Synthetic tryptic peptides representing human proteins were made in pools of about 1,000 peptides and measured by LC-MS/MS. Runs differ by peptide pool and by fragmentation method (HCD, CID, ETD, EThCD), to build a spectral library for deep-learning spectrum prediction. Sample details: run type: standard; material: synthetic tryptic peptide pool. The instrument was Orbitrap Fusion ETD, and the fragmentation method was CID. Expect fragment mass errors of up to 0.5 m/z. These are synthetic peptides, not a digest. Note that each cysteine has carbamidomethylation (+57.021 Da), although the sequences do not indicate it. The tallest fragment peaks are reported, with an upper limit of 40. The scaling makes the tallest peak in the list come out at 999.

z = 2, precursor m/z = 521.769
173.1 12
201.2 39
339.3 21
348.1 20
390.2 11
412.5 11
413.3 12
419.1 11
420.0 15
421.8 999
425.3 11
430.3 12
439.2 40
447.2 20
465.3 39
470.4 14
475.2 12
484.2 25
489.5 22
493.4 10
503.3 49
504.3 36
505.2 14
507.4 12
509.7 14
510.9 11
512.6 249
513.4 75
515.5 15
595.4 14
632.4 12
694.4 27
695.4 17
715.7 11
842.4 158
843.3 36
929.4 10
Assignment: LSPNQSHLF (confident, 99%)
Calculated mass: 1041.5243 Da | Bond coverage: 3 of 8 | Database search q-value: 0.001 | Precursor neutral mass: 1041.523 Da | Cleavage: one end was not made by the enzyme | Order not fixed by the main ion series: P3-Q5, S6-F9
Assigned peaks: 201.2 b2 | 421.8 y7++ | 465.3 y8++ | 503.3 y4 | 512.6 prec-H2O++ | 842.4 y7 | 843.3 y7 isotope